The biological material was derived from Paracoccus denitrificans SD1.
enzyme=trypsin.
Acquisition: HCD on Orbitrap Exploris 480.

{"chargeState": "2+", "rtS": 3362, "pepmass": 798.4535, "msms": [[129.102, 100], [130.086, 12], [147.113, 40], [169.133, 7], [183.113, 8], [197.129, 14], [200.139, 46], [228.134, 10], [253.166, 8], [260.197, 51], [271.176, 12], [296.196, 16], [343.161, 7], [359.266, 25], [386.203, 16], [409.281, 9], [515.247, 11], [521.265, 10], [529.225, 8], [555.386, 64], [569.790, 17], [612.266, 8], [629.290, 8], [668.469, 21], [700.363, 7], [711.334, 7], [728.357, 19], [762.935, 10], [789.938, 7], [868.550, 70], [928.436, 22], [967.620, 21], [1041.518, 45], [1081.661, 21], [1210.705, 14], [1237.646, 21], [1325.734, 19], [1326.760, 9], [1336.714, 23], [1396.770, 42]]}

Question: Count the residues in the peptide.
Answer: 15 residues in total.

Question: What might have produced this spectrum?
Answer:
1) AKADENVAELPVVIK: very high, 99%

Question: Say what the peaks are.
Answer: 129.10 is y1-H2O, 130.09 is y1-NH3, 147.11 is y1, 169.13 is int PV-CO, 183.11 is b2-NH3, 197.13 is int PV, 200.14 is b2, 253.17 is b3-H2O, 260.20 is y2, 271.18 is b3, 296.20 is int PVV, 343.16 is int ENV, 359.27 is y3, 386.20 is b4, 409.28 is int LPVV, 515.25 is b5, 521.27 is b10++, 555.39 is y5, 569.79 is b11++, 612.27 is b6-NH3, 629.29 is b6, 668.47 is y6, 700.36 is a7, 711.33 is b7-NH3, 728.36 is b7, 762.94 is y14++, 789.94 is prec-NH3++, 868.55 is y8, 928.44 is b9, 967.62 is y9, 1041.52 is b10, 1081.66 is y10, 1210.71 is y11, 1237.65 is b12, 1325.73 is y12, 1336.71 is b13, 1396.77 is y13